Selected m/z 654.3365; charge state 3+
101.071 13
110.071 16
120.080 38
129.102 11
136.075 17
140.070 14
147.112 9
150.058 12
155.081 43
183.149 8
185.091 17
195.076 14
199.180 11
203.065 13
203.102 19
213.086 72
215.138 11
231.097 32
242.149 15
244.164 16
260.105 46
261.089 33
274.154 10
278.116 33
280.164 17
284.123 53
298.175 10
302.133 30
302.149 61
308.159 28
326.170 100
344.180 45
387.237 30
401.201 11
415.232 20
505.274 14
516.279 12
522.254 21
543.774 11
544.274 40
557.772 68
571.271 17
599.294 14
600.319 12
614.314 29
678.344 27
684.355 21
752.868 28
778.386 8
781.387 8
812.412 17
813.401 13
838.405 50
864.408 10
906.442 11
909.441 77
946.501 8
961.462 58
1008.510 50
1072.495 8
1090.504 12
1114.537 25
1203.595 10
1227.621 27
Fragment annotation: 101.07 imm. Q, 110.07 imm. H, 120.08 imm. F, 150.06 y1, 203.10 a2, 213.09 b2-H2O, 231.10 b2, 260.11 y2-H2O, 261.09 y2-NH3, 278.12 y2, 302.15 int PGF, 326.17 b3-H2O, 344.18 b3, 415.23 int LPGF, 544.27 int PGFIE, 571.27 int PHQHA, 599.29 y5, 684.36 int PHQHAI, 752.87 y13^2, 864.41 y7, 961.46 y8, 1072.50 y9-H2O, 1090.50 y9, 1203.60 y10
Suggested sequence: ETLLPGFIEPHQHAIQM
Assignment confidence: 99%
Theoretical neutral mass: 1959.9877 Da
Intensity explained: 46%
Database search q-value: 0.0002
Protein match: Protein LONG AFTER FAR-RED 3-like (LOC116297822, A0A6P8I2F3)
Location: 59-75
Precursor neutral mass: 1959.988 Da
Specificity: one end was not made by the enzyme

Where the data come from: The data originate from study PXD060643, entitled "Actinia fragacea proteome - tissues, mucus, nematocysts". Sample organism: Actinia fragacea. Experimental condition: extract: SDT buffer protein extract, trypsin digest. The proteins had been digested by trypsin. Data were collected with HCD fragmentation on Q Exactive HF.